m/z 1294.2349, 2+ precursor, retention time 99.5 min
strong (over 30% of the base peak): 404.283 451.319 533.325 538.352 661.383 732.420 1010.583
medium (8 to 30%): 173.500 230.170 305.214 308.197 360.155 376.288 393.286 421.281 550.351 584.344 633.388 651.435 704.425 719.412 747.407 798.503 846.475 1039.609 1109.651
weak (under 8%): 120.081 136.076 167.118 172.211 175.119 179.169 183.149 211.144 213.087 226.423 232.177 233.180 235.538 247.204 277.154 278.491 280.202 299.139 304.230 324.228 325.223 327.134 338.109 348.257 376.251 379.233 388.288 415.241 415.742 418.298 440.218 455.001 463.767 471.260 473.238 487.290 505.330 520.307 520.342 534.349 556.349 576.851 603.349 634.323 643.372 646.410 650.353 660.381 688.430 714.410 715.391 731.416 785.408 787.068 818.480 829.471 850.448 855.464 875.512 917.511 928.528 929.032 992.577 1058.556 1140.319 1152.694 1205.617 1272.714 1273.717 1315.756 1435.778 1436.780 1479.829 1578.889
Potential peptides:
1. [+304.2071]-VEQAPPLIYYVPDFISK[+304.2071] - confident, 99%
Chemical formula: C112[13C]14H193N21[15N]4O32 | Calculated mass: 2586.4595 Da | Precursor error: -1.6 ppm | Protein match: Probable RNA/DNA demethylase ALKBH6 (Alkbh6, A6J9W2) | Organism: Rattus norvegicus
Peak annotations:
* 451.319 = y1
* 538.352 = y2
* 651.435 = y3
* 798.503 = y4
* 1010.583 = y6
* 1109.651 = y7
* 1272.714 = y8
* 1435.778 = y9
* 928.528 = y13++
* 404.283 = b1
* 533.325 = b2
* 661.383 = b3
* 732.420 = b4
* 829.471 = b5
* 1039.609 = b7
* 1152.694 = b8
* 1315.756 = b9
* 520.342 = y2-H2O
* 992.577 = y6-H2O
* 643.372 = b3-H2O
* 714.410 = b4-H2O
* 715.391 = b4-NH3
* 376.288 = a1
* 505.330 = a2
* 633.388 = a3
* 704.425 = a4
* 183.149 = internal PL-CO
* 211.144 = internal PL
* 213.087 = internal PD
* 277.154 = internal IY
* 299.139 = internal YY-CO
* 308.197 = internal PPL
* 324.228 = internal PLI
* 327.134 = internal YY
* 360.155 = internal PDF
* 379.233 = internal APPL
* 421.281 = internal PPLI
* 440.218 = internal IYY
* 473.238 = internal PDFI
* 487.290 = internal PLIY
* 584.344 = internal PPLIY
* 650.353 = internal PLIYY
* 747.407 = internal PPLIYY
* 120.081 = immonium F
* 136.076 = immonium Y
* 305.214 = intact tag
* 1273.717 = y8 isotope
* 1436.780 = y9 isotope

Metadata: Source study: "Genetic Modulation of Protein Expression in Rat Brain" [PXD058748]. Sample organism: Rattus norvegicus. Experimental condition: material: whole brain. The peptides come from proteins digested with trypsin. Acquisition: HCD on Orbitrap Fusion.